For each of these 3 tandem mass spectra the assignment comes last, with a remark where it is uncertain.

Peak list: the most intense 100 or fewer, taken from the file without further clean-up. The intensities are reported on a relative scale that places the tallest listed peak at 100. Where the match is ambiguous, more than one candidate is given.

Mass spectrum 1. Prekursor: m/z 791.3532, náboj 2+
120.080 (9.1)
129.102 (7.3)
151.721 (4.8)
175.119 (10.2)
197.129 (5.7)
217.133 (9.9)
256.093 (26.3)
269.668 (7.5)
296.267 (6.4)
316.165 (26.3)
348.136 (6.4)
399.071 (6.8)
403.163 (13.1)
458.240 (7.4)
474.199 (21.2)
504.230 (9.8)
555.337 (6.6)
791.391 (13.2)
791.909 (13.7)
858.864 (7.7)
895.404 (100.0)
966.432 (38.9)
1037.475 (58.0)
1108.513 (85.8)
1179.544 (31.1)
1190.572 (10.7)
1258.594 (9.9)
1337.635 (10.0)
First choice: (carb)-DPFAAAAPMYAEER, leaning
Marked peaks:
ion	m/z
immonium F	120.080
y1	175.119
b2	256.093
int. PFA	316.165
b3	403.163
int. PFAAA	458.240
b4	474.199
y7	895.404
y8	966.432
y9	1037.475
y10	1108.513
y11	1179.544

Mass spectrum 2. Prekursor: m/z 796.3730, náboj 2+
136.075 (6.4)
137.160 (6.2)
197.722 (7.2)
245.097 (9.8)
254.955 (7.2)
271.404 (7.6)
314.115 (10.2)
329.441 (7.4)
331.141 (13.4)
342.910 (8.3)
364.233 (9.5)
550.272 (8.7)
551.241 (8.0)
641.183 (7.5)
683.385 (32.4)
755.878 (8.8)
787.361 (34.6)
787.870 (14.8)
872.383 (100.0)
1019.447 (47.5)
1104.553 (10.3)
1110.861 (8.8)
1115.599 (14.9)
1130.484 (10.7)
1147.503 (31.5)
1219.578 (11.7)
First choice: QMAIQFPSHNMMR picked at isotope +1, fairly confident
Modifications: none
Bond coverage: 5 of 12
Order taken from the database: Q1-A3, P7-H9, N10-R13
Marked peaks:
ion	m/z
b3-NH3	314.115
b3	331.141
y4	551.241
precursor-NH3++	787.361
precursor-NH3++ 13C	787.870
y7	872.383
y8	1019.447
y9-NH3	1130.484
y9	1147.503

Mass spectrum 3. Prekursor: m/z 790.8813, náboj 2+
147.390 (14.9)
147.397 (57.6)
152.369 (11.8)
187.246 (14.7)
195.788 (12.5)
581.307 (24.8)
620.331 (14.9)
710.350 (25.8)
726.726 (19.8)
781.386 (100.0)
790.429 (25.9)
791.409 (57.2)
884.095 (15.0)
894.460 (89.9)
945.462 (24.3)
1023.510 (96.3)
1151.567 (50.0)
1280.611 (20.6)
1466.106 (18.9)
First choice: ATQEQELAESYGVR, confident
Modifications: none
Mass error: +0.1 ppm
Bond coverage: 7 of 13
Order taken from the database: A1-Q3, S10-R14
Marked peaks:
ion	m/z
y5	581.307
y6	710.350
y7	781.386
y8	894.460
y9	1023.510
y10	1151.567
y11	1280.611

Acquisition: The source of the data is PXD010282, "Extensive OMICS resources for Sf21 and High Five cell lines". The study's record names Spodoptera frugiperda and Trichoplusia ni. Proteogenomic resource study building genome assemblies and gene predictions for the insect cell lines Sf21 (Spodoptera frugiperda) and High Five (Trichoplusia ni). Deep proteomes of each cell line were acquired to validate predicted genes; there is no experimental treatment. Sample conditions: strain: High Five; material: cells; extract: tryptic peptides, high pH reversed-phase prefractionated; method: MaxQuant Andromeda peak list, HCD FTMS. Digestion was done with trypsin. The software merged each recognised isotope cluster into one peak at charge 1.